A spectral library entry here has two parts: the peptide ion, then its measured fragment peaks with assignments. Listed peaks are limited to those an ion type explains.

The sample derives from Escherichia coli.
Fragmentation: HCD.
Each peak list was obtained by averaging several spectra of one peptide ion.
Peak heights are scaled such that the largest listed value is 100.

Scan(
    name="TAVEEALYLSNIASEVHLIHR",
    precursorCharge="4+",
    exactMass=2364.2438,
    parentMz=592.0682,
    MZ=np.array([110.070,136.074,145.096,173.091,175.118,202.081,312.176,425.257,531.290,601.276,644.856,675.399,688.368,688.867,714.359,774.465,990.546,991.538,1061.576]),
    ab=np.array([13,100,20,16,21,22,18,19,45,21,19,34,31,37,17,18,21,19,35]),
    assignment=["imm H","imm Y","a2","b2","y1","int SN","y2","y3","y9++","b6","y11++","y5","y12++","y12++ M+1","b7","y6","y8","y8 M+1","y9"]
)
Confidence in the match: very strong, 99%